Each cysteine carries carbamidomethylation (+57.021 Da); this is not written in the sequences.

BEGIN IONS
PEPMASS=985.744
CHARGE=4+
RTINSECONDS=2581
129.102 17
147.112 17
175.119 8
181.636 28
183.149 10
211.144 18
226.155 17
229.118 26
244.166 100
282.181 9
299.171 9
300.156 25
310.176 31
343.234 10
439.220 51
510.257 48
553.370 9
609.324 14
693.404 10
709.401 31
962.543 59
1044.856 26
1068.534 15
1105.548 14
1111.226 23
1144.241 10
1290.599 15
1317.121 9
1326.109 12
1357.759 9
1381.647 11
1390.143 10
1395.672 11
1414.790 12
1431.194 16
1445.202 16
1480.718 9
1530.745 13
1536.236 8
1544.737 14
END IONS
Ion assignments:
147.112 → y(1) +K
244.166 → y(2) +P
343.234 → y(3) +V
553.370 → y(5) +PL
1044.856 → y(28)^3
1068.534 → y(29)^3 +A
1111.226 → y(30)^3 +Q
1144.241 → y(31)^3 +V
310.176 → b(3) +[Gln->pyro-Glu]-QVV
439.220 → b(4) +E
510.257 → b(5) +A
609.324 → b(6) +V
129.102 → y(1)-H2O
226.155 → y(2)-H2O
1395.672 → y(25)-H2O^2
282.181 → a(3)
183.149 → internal PL-CO
211.144 → internal PL
229.118 → internal VE
299.171 → internal AVQ
300.156 → internal VEA
Peptide: [Gln->pyro-Glu]-QVVEAVQAPVQERPEAEEERDSLGPEQTSSQPLVPK
Assignment confidence: 0.90
Modified residues: cyclisation to pyroglutamate on the N-terminus
Molecular formula: C168H271N47O62
Calculated mass: 3938.9498 Da
Explained intensity: 62%
Organism: Mus musculus
Observed mass: 3938.947 Da

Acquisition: The sample analysed here came from Mus musculus. The sample: material: keratinocytes; genotype: Cre-inducible TurboID-MAP3K1 transgenic. The proteins were cleaved with trypsin. The peptide ions were fragmented by HCD; the mass spectrometer was Orbitrap Eclipse.